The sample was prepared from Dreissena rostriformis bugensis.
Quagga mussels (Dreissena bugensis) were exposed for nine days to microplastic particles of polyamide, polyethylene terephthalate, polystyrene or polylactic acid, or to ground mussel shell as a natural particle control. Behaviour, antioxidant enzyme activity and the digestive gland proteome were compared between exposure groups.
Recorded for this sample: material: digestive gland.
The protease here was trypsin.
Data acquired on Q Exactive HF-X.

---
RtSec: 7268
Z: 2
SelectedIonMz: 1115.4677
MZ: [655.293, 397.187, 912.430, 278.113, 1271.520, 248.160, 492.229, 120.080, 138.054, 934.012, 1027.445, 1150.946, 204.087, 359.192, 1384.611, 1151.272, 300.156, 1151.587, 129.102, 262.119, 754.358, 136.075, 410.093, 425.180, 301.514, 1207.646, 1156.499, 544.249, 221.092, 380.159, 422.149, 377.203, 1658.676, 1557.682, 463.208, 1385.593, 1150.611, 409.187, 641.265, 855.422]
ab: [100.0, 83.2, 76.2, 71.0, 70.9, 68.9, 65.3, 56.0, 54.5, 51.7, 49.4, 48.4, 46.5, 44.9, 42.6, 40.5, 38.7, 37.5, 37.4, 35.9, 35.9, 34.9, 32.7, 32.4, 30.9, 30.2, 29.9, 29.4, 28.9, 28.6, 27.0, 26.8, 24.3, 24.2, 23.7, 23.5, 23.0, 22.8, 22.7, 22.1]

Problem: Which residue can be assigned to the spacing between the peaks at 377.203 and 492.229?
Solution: It works out to 115.026, which fits aspartate (D) (residue mass 115.027).

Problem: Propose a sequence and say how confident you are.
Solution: YGGFFNC[Carbamidomethyl]IDEDGTVYDETK (99%)

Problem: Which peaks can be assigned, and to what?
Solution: 248.160: y2, 377.203: y3, 492.229: y4, 655.293: y5, 754.358: y6, 912.430: y8, 1027.445: y9, 1156.499: y10, 1271.520: y11, 1384.611: y12, 1658.676: y14, 221.092: b2, 278.113: b3, 425.180: b4, 129.102: y1-H2O, 359.192: y3-H2O, 397.187: a4, 262.119: FN internal, 409.187: FFN internal, 422.149: FNC[Carbamidomethyl] internal, 120.080: imm F, 136.075: imm Y

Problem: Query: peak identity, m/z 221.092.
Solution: The identity of the m/z 221.092 peak is b2: the first 2 residues (YG), charge 1+.